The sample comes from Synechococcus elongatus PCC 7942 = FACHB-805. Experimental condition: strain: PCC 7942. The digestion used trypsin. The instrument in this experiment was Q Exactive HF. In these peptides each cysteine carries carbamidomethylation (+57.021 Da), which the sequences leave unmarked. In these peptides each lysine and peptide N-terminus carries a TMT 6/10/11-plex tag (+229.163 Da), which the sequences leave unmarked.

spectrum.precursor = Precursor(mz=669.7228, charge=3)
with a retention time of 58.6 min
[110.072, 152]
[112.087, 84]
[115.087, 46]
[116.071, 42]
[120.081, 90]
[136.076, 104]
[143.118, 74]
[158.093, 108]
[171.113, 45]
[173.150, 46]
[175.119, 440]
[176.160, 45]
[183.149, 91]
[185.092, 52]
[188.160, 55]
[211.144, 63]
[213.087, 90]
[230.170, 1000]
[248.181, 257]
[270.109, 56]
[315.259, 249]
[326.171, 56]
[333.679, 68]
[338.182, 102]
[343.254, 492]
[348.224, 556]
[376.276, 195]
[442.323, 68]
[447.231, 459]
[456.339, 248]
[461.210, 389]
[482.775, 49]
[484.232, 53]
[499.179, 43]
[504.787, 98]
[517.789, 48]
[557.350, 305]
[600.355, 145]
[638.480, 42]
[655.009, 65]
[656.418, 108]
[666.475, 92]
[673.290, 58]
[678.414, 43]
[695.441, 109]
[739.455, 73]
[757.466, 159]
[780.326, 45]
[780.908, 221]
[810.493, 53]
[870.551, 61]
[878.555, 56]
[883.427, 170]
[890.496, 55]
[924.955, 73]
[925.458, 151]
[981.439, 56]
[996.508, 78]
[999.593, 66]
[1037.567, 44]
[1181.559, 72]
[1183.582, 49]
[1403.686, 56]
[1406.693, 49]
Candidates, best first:
  LVDVTLETPDYRK | 0.99
Mods: only the fixed ones | Calculated mass: 2006.1454 Da | Matched intensity: 44% | Cleavages seen: 9 of 12 | Organism: Synechococcus elongatus
Peak assignments: 376.28 -> y1, 695.44 -> y3, 348.22 -> y3++, 504.79 -> y6++, 343.25 -> b1, 442.32 -> b2, 557.35 -> b3, 656.42 -> b4, 757.47 -> b5, 870.55 -> b6, 999.59 -> b7, 678.41 -> y3-NH3, 890.50 -> y5-NH3, 739.46 -> b5-H2O, 315.26 -> a1, 112.09 -> R-NH3 immonium, 136.08 -> Y immonium, 230.17 -> intact tag
Further peaks fit a co-eluting peptide: ILPIPDGNDR [z=2] - 175.12 -> y1, 456.34 -> b2, 461.21 -> y4, 666.48 -> b4, 673.29 -> y6, 878.56 -> b6, 883.43 -> y8, 996.51 -> y9